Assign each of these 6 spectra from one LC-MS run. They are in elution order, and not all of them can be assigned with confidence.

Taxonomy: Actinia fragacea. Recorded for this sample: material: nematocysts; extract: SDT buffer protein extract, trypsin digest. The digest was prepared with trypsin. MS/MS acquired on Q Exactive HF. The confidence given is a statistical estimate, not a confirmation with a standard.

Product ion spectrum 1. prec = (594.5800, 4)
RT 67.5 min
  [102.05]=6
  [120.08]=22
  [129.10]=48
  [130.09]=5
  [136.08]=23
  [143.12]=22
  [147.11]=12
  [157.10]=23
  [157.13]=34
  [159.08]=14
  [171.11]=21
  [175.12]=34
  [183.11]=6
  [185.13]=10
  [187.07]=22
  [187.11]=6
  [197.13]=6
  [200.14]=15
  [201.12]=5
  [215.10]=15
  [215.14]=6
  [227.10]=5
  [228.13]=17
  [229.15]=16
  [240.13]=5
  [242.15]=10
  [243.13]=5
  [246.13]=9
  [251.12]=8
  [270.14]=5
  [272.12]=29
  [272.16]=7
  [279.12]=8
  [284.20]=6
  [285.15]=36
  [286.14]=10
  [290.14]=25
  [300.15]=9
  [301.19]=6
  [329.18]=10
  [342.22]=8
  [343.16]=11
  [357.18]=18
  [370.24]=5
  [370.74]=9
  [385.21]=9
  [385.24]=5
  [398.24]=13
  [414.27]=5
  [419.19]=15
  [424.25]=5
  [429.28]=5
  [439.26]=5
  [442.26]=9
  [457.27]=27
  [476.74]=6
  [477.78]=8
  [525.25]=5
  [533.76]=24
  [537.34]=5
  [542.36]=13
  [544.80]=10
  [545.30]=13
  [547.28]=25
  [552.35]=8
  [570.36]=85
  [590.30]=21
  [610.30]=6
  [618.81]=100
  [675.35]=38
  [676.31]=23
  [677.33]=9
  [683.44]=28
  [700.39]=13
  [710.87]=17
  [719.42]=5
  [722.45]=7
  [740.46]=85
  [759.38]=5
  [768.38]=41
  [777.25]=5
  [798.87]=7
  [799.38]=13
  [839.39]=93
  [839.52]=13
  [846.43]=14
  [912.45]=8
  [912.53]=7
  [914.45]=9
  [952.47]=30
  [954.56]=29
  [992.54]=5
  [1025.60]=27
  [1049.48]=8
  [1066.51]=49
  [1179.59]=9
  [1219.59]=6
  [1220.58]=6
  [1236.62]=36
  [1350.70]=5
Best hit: KGTGLLLGVDALGLNIYEKEDR picked at isotope +1
Confidence in the match: firm
Modified residues: none
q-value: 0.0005
Stretches of unproven order: K1-L5, Y17-E18
Annotated peaks:
618.81 → y10^2+
839.39 → y6
740.46 → b8
570.36 → b6
1066.51 → y8
129.10 → int. GV-CO
768.38 → y13^2+
675.35 → y11^2+
285.15 → int. GLN
1236.62 → y10
157.13 → int. AL-CO
175.12 → y1
952.47 → y7
954.56 → b10
272.12 → int. GVD
683.44 → b7
457.27 → b5
1025.60 → b11
547.28 → y4
290.14 → y2
533.76 → y8^2+
157.10 → int. GV
136.08 → Y immonium
143.12 → int. GL-CO
187.07 → int. DA
590.30 → y9^2+
171.11 → int. GL
357.18 → int. DALG
710.87 → y12^2+
228.13 → int. LN
419.19 → y3
215.10 → int. VD
200.14 → int. LN-CO
159.08 → int. GT
846.43 → y15^2+
398.24 → int. LGLN
542.36 → a6
343.16 → int. GVDA
329.18 → int. GTGL
242.15 → int. ALG
185.13 → int. AL
286.14 → int. VDA
1179.59 → y9
300.15 → int. DAL
385.21 → int. LGVD
370.74 → b8^2+
342.22 → b7^2+
477.78 → b10^2+
552.35 → b6-H2O
1049.48 → y8-NH3
272.16 → int. TGL
722.45 → b8-H2O
284.20 → int. GLL
102.05 → E immonium
187.11 → int. VD-CO
1219.59 → y10-NH3
476.74 → y7^2+
610.30 → y10-NH3^2+
525.25 → y8-NH3^2+
270.14 → b3-NH3
429.28 → a5
759.38 → y13-H2O^2+
439.26 → b5-H2O
385.24 → int. TGLL

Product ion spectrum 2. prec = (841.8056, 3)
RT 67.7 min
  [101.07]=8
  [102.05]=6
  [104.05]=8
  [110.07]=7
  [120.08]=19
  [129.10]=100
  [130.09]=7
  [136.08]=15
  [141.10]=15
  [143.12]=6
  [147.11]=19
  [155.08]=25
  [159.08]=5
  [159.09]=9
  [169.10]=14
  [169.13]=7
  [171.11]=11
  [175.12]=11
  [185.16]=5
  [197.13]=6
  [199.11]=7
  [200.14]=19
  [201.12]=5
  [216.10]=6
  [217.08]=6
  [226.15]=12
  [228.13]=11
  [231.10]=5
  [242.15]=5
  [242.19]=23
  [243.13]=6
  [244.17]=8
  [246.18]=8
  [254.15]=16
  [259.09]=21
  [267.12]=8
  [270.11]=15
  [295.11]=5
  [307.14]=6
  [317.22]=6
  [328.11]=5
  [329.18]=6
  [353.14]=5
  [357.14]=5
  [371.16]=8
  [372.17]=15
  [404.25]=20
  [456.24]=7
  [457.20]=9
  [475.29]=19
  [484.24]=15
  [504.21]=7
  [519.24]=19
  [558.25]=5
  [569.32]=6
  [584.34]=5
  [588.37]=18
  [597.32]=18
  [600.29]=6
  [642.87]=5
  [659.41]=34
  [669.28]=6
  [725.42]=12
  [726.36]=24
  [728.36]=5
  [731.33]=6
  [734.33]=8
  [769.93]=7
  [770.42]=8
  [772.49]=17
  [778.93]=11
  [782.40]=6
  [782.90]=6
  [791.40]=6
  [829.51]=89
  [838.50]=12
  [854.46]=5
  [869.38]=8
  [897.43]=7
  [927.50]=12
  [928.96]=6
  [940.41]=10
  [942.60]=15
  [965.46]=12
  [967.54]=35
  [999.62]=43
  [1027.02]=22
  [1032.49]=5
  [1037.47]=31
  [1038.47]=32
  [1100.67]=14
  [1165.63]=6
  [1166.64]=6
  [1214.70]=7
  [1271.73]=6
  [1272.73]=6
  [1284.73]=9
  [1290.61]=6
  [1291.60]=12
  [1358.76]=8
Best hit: LKPGDTLIEPTSGNTGIGLALASAVK
Confidence in the match: firm
Modified residues: none
Precursor error: -0.2 ppm
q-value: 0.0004
Termini: one end was not made by the enzyme
Stretches of unproven order: L1-K2, P3-L7, P10-T11
Annotated peaks:
129.10 → y1-H2O
829.51 → y9
999.62 → y11
967.54 → b9
659.41 → y7
242.19 → b2
404.25 → y4
147.11 → y1
475.29 → y5
597.32 → int. PGDTLI
588.37 → y6
772.49 → y8
942.60 → y10
484.24 → int. PGDTL
270.11 → int. PGD
1100.67 → y12
725.42 → b7
838.50 → b8
228.13 → int. GIG
778.93 → y17^2+
457.20 → int. PTSGN
371.16 → int. PGDT
770.42 → y17-NH3^2+
1358.76 → y15
246.18 → y2
130.09 → y1-NH3
1214.70 → y13
769.93 → y17-H2O^2+
782.90 → b16-NH3^2+
1166.64 → b11 isotope
317.22 → y3
782.40 → b16-H2O^2+
329.18 → int. TGIG
791.40 → b16^2+
1272.73 → y14 isotope
1271.73 → y14
102.05 → E immonium
1165.63 → b11
558.25 → int. PTSGNT
242.15 → int. GLA

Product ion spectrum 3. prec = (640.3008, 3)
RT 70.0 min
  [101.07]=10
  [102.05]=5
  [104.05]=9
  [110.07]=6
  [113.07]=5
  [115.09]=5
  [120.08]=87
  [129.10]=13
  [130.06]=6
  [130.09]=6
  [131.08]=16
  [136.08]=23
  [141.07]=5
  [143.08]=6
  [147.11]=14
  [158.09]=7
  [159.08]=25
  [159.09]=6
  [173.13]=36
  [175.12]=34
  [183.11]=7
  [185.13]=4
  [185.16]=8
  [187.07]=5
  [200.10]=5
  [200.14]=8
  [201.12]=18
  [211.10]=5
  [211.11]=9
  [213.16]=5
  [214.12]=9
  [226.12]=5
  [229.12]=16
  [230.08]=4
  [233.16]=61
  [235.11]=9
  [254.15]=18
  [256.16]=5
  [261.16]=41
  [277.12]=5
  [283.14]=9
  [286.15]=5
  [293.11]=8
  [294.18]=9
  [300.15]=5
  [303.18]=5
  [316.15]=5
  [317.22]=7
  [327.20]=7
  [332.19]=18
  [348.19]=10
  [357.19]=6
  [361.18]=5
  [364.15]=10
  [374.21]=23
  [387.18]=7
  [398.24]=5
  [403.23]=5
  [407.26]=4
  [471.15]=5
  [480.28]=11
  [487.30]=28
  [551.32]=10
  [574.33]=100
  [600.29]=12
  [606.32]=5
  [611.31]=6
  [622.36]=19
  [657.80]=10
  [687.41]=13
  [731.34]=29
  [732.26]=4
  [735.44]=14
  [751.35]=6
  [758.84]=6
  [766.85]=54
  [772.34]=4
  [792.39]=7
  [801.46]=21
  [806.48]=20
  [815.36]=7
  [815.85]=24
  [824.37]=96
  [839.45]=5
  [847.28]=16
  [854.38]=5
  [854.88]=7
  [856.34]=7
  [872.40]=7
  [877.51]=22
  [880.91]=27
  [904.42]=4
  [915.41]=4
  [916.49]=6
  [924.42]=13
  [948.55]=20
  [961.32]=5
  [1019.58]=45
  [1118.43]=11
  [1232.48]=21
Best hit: ASIDAFDNFDNISLAQR and a sodium ion in place of a proton (+21.982 Da), position not fixed by the fragments
Confidence in the match: good
Annotated peaks:
574.33 → y5
824.37 → y14^2+
120.08 → F immonium
766.85 → y13^2+
173.13 → int. SI-CO
175.12 → y1
731.34 → y12^2+
487.30 → y4
880.91 → y15^2+
159.08 → b2
815.85 → y14-NH3^2+
374.21 → y3
801.46 → y7
1232.48 → b11
254.15 → b3-H2O
201.12 → int. SI
229.12 → int. ID
131.08 → a2
924.42 → y16^2+
687.41 → y6
1118.43 → b10
657.80 → y11^2+
101.07 → Q immonium
872.40 → y15-NH3^2+
387.18 → b4
856.34 → b8
183.11 → int. SI-H2O
158.09 → y1-NH3
815.36 → y14-H2O^2+
357.19 → y3-NH3
916.49 → y8
303.18 → y2
286.15 → y2-NH3
316.15 → int. SID
300.15 → int. IDA
471.15 → int. DAFD[Cation:Na]
141.07 → b2-H2O
187.07 → int. DA
200.10 → int. AQ
185.13 → int. LA
230.08 → int. DN

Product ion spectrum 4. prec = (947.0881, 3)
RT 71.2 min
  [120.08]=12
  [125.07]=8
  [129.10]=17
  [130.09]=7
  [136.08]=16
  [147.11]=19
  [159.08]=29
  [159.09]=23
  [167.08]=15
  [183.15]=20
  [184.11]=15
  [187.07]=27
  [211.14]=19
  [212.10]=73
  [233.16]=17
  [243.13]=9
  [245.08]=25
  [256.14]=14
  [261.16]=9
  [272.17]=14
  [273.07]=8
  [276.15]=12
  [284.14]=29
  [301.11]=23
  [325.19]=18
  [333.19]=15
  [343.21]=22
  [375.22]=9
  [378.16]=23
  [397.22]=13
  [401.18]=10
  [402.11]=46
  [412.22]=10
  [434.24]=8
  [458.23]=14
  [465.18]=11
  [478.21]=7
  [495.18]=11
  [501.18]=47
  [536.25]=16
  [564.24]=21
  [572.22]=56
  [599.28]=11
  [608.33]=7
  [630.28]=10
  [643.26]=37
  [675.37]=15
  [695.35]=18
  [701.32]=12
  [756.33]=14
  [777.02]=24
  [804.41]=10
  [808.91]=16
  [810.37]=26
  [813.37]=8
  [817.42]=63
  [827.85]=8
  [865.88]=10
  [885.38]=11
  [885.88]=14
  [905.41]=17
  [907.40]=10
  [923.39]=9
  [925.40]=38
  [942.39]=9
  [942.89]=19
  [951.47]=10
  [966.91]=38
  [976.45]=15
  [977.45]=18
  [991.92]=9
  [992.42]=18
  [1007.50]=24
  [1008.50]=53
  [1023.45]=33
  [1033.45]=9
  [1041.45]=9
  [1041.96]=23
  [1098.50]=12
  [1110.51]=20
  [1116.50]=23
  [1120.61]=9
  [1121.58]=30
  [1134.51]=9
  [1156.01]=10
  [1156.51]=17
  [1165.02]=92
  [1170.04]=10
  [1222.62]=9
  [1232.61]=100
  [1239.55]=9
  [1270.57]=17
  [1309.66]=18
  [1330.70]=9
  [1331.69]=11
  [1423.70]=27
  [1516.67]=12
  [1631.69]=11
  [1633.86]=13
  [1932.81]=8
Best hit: ADDDIAALVIDN[Deamidated]GSGM[Oxidation]C[Carbamidomethyl]KAGFAGDDAPR
Confidence in the match: fair
Annotated peaks:
159.08 → a2
187.07 → b2
343.21 → y3
977.45 → y10 isotope
905.41 → y9
976.45 → y10
272.17 → y2
458.23 → y4
701.32 → y7
120.08 → F immonium
630.28 → y6
923.39 → b18-H2O^2+

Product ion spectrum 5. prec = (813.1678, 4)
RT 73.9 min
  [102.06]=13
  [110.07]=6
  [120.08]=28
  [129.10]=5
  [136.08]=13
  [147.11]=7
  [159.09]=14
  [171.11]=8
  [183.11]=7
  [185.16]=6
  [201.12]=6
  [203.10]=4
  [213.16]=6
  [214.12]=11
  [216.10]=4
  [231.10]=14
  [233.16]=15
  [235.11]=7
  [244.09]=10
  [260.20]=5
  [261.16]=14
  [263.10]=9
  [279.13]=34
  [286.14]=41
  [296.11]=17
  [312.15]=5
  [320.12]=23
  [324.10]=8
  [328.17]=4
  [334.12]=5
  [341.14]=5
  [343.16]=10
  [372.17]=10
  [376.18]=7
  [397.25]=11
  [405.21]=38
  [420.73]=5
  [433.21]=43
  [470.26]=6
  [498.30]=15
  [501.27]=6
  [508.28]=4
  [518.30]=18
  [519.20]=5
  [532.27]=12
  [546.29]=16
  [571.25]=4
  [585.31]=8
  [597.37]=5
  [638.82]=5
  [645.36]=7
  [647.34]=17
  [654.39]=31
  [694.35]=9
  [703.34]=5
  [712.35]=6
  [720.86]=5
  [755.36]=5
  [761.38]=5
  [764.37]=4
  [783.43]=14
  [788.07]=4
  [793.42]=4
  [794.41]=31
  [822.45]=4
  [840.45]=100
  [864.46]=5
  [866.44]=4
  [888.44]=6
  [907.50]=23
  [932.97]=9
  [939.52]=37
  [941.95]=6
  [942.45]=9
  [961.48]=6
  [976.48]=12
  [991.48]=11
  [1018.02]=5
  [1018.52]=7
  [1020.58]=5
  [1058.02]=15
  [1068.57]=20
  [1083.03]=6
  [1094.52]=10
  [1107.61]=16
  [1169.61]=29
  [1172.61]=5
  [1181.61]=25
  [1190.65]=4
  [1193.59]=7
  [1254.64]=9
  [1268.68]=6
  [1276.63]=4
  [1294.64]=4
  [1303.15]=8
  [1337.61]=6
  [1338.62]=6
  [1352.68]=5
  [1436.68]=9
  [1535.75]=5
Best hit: IGDFIVNEPMVLGH[Oxidation]E[Methyl]SSGVVAEVGEGVTHLK
Confidence in the match: good
Modified residues: oxidation on H14 and methylation on E15
Precursor error: +1.0 ppm
Stretches of unproven order: I1-G2, N7-E8, P9-V11, H14-A21
Annotated peaks:
840.45 → y8
433.21 → b4
286.14 → b3
405.21 → a4
939.52 → y9
654.39 → y6
120.08 → F immonium
1181.61 → y23^2+
320.12 → int. GDF
1068.57 → y10
518.30 → a5
546.29 → b5
498.30 → y4
233.16 → int. FI-CO
261.16 → int. FI
783.43 → y7
231.10 → int. E[Methyl]S
102.06 → E immonium
214.12 → int. VN
397.25 → y3
343.16 → int. VNE
244.09 → int. NE
932.97 → y18^2+
263.10 → int. DF
171.11 → b2
1303.15 → y25^2+
235.11 → int. DF-CO
147.11 → y1
1018.52 → y20^2+ isotope
183.11 → int. VT-H2O
645.36 → b6
376.18 → int. DFI
185.16 → int. IV-CO
201.12 → int. VT
961.48 → y19^2+
888.44 → b8
213.16 → int. IV
470.26 → y9^2+
1083.03 → b21-NH3^2+
110.07 → H immonium
420.73 → y8^2+
597.37 → y5
341.14 → int. NEP
260.20 → y2
129.10 → y1-H2O
1352.68 → y26^2+
1018.02 → y20^2+
822.45 → y8-H2O
203.10 → int. E[Methyl]S-CO
328.17 → int. PMV
216.10 → int. NE-CO
788.07 → y23^3+

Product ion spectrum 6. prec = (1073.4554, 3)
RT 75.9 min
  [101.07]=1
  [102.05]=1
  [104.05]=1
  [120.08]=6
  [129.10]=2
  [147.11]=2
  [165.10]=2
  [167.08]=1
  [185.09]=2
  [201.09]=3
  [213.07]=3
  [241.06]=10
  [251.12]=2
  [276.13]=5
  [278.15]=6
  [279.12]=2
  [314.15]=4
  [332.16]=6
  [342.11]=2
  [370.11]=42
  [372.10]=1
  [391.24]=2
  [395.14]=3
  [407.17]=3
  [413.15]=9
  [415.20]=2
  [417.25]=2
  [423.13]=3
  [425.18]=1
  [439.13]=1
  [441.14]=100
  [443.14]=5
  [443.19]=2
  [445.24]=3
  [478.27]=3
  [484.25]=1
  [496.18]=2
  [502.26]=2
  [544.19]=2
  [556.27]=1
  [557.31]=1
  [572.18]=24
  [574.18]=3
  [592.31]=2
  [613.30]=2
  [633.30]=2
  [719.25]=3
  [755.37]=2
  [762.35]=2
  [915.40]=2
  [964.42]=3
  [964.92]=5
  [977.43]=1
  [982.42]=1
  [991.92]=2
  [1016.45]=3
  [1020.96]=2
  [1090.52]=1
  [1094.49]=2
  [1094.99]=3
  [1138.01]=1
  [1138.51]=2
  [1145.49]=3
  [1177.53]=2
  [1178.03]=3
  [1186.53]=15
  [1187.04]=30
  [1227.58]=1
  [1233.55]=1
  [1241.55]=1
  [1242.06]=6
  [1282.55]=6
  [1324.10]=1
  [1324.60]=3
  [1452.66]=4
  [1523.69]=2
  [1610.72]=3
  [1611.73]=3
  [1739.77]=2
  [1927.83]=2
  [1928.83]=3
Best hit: C[Pyro-carbamidomethyl]PEAMFQPSFLGMESAGIHETC[Carbamidomethyl]YNSIMK
Confidence in the match: tentative
Annotated peaks:
441.14 → b4
370.11 → b3
1187.04 → y21^2+ isotope
572.18 → b5
1186.53 → y21^2+
241.06 → b2
413.15 → a4
1282.55 → y10
278.15 → y2
1242.06 → y22-NH3^2+
332.16 → int. PSF
120.08 → F immonium
276.13 → int. FQ
964.92 → y17^2+ isotope
1452.66 → y12
314.15 → int. PSF-H2O
423.13 → b4-H2O
1928.83 → y17 isotope
719.25 → b6
1016.45 → y8
1324.60 → y23^2+ isotope
1178.03 → y21-NH3^2+
1611.73 → y14 isotope
1145.49 → y9
964.42 → y17^2+
478.27 → y4
1610.72 → y14
213.07 → a2
201.09 → int. EA
1094.99 → y19^2+ isotope
407.17 → int. MFQ
445.24 → int. PSFL
251.12 → int. MF-CO
342.11 → a3
592.31 → y5
762.35 → y13^2+
147.11 → y1
279.12 → int. MF
1927.83 → y17
391.24 → y3
1020.96 → y18^2+
1739.77 → y15
915.40 → y7
1523.69 → y13
129.10 → y1-H2O
1138.51 → y20^2+ isotope
544.19 → a5
1094.49 → y19^2+
633.30 → int. PSFLGM
755.37 → y6
185.09 → int. PS
502.26 → int. PSFLG
1177.53 → y21-H2O^2+
1241.55 → y22-H2O^2+
104.05 → M immonium
102.05 → E immonium
167.08 → int. PS-H2O
1324.10 → y23^2+
101.07 → Q immonium
1138.01 → y20^2+